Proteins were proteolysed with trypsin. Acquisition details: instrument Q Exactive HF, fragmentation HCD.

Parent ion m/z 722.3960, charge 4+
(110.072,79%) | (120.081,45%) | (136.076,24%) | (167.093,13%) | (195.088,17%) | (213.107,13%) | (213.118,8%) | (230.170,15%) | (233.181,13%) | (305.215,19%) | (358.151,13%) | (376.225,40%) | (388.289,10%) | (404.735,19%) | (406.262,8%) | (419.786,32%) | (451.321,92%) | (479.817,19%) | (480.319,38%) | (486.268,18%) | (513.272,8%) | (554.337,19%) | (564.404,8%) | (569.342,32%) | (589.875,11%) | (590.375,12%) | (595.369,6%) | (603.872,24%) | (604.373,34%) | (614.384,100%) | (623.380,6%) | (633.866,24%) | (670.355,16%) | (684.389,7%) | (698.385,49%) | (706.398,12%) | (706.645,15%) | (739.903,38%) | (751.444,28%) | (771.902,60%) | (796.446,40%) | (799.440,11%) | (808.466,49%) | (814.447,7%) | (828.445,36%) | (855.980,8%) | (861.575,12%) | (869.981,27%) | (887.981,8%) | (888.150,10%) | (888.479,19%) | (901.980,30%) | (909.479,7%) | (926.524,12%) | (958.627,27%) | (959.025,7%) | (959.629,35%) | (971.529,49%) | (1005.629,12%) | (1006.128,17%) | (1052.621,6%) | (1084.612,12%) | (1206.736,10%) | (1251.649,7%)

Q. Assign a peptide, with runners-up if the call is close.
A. [TMTpro]-TK[TMTpro]PSDEEM[Oxidation]LFIYGHYK[TMTpro]
Estimated confidence: 0.99

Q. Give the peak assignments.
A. 614.384 is y2; 451.321 is y1; 110.072 is Imm-H; 771.902 is b8++; 698.385 is b7++; 971.529 is y5; 808.466 is y4; 120.081 is Imm-F; 376.225 is y3++; 828.445 is b9++; 419.786 is b2++; 569.342 is b5++; 901.980 is b10++; 751.444 is y3; 136.076 is Imm-Y; 633.866 is b6++; 404.735 is y4++; 305.215 is tag ion; 486.268 is y5++; 195.088 is internal-GH; 706.645 is parent-CH4SO++++ isotope; 167.093 is internal-GH-CO; 358.151 is internal-YGH; 706.398 is parent-CH4SO++++; 1084.612 is y6; 1005.629 is b4-NH3; 406.262 is b1

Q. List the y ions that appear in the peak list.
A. y1, y2, y3, y4, y5 and y6.

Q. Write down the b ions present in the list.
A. b1, b2, b5, b6, b7, b8, b9 and b10.